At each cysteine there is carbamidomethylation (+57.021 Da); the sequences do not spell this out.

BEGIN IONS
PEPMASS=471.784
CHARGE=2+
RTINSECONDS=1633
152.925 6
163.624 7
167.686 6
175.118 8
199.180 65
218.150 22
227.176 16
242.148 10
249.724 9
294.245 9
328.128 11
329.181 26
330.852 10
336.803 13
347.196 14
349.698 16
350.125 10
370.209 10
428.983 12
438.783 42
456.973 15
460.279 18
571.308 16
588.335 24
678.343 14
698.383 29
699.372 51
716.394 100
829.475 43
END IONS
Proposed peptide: LLQQIEAK
Estimated probability: 99%
Mods: none
Calculated monoisotopic mass: 941.5546 Da
Residues the ladder does not order: A7-K8
Peak identities:
ion	m/z
y6	716.39
a2	199.18
y6-NH3	699.37
y7	829.48
y6-H2O	698.38
y3-H2O	329.18
y5	588.34
y2	218.15
y4	460.28
b2	227.18
y5-NH3	571.31
y6-H2O++	349.70
y3	347.20
int. LQQ	370.21
int. LQ	242.15

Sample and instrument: Biological source: Arabidopsis thaliana. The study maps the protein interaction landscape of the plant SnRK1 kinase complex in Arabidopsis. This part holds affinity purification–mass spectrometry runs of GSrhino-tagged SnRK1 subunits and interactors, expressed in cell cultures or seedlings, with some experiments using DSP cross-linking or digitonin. Cleaved with trypsin.